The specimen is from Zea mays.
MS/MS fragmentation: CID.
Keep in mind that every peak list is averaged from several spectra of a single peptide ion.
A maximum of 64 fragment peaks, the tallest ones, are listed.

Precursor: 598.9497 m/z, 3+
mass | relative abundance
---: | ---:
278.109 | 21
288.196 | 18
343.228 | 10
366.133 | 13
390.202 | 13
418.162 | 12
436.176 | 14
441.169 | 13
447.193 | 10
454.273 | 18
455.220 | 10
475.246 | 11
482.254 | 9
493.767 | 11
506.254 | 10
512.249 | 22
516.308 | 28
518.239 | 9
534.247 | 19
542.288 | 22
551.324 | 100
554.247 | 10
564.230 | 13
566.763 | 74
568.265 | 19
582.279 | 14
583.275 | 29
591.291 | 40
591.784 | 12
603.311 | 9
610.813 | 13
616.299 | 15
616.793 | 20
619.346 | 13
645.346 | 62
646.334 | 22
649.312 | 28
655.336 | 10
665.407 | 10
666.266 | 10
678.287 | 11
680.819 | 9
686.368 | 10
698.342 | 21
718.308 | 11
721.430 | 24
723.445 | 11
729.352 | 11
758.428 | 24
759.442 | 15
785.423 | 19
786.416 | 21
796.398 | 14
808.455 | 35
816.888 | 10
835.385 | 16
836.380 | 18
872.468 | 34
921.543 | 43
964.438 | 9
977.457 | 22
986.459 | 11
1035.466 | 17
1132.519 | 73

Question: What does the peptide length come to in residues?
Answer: Residues: 15.

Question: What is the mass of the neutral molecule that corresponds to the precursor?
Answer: Neutral mass = 3 × (m/z − 1.00728) = 1793.827 Da.

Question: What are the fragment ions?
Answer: 512.249: y4; 649.312: y5; 835.385: y6; 964.438: y7; 1035.466: y8; 518.239: y8^2; 1132.519: y9; 566.763: y9^2; 616.299: y10^2; 278.109: b2; 436.176: b4; 564.230: b5; 418.162: b4-H2O; 678.287: int(PAEWHG); 616.793: y10^2 M+1

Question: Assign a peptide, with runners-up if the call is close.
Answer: YNASQVPAEWHGWLH (confidence 0.99)

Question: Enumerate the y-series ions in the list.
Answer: y4, y5, y6, y7, y8, y9 and y10.